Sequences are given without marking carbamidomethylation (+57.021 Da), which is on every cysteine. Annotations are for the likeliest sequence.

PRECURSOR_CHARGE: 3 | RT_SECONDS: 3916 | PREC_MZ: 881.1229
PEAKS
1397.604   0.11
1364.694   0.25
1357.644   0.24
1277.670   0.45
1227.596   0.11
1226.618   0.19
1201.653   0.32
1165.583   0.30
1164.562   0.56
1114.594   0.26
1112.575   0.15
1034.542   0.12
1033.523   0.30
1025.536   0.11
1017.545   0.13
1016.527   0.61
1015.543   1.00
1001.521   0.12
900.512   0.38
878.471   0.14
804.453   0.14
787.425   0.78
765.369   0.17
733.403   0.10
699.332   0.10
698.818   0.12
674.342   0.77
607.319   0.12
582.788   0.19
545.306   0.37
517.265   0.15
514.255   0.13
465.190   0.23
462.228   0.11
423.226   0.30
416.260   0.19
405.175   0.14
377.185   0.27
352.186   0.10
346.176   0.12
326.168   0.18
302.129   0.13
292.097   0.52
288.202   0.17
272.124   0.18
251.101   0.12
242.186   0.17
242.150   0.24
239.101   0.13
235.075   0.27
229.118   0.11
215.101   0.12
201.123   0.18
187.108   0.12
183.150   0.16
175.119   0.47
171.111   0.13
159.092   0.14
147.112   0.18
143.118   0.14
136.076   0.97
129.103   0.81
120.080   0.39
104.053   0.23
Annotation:
mz,ion
175.12,y(1)
288.20,y(2)
416.26,y(3)
545.31,y(4)
674.34,y(5)
787.43,y(6)
900.51,y(7)
1015.54,y(8)
1114.59,y(9)
1201.65,y(10)
1364.69,y(11)
242.15,b(2)
607.32,b(5)
1033.52,b(9)
517.27,b(9)(2+)
1164.56,b(10)
582.79,b(10)(2+)
1277.67,b(11)
187.11,internal SV
201.12,internal VT
215.10,internal VD
229.12,internal VE
251.10,internal YS
104.05,immonium M
136.08,immonium Y
Call: IQVEHPVTEMIYSVDLIEEQIR
Chance of being right: 99%
Chemical formula: C117H189N29O38S | Matched intensity: 53% | Backbone bonds with an ion: 15 of 21 | Order not fixed by the main ion series: I1-Q2, V3-H5, P6-E9

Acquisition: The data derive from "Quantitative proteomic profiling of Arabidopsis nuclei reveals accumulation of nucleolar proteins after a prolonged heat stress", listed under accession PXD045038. The origin of the sample is Arabidopsis thaliana. Protease for the digest: trypsin. The experiment used Q Exactive Plus as its mass spectrometer.